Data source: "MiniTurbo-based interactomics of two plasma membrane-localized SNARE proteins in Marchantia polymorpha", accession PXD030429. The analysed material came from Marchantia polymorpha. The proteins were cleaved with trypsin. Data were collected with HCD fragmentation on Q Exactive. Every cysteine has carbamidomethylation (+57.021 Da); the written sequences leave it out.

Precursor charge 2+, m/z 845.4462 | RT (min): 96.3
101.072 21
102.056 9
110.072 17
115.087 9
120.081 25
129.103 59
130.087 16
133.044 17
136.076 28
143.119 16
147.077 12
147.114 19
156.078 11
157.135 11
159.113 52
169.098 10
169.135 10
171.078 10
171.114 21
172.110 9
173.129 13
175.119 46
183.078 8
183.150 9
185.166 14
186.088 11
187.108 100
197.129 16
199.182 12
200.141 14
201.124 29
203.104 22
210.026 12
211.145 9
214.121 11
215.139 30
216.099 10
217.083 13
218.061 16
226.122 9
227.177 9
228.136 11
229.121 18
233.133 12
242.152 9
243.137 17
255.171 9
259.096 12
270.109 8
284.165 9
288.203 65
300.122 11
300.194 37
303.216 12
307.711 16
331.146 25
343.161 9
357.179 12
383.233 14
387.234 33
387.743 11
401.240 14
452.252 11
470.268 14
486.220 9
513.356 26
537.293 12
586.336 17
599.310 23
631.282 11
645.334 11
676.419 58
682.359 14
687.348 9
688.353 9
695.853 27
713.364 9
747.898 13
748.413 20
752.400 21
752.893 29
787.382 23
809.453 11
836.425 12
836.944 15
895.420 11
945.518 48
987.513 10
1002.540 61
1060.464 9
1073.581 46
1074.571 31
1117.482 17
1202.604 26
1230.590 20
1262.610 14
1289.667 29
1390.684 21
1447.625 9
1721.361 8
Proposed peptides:
1) SVLTSEAGPGDYPIRK	near certain
Elemental formula: C74H120N20O25
Calculated monoisotopic mass: 1688.8733 Da
Precursor mass error: +2.7 ppm
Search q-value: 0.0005
Cleavage: one end was not made by the enzyme
Stretches of unproven order: S1-V2, P9-D11, P13-I14
Annotated peaks:
147.114,y1
303.216,y2
513.356,y4
676.419,y5
945.518,y8
1002.540,y9
1073.581,y10
537.293,y10++
1202.604,y11
1289.667,y12
645.334,y12++
1390.684,y13
695.853,y13++
752.400,y14++
187.108,b2
300.194,b3
401.240,b4
688.353,b7
129.103,y1-H2O
130.087,y1-NH3
687.348,y13-NH3++
169.098,b2-H2O
383.233,b4-H2O
470.268,b5-H2O
599.310,b6-H2O
159.113,a2
836.944,precursor-NH3++
183.150,internal-PI-CO
197.129,internal-LT-H2O
211.145,internal-PI
215.139,internal-LT
217.083,internal-SE
226.122,internal-AGP
270.109,internal-PGD
102.056,immonium E
136.076,immonium Y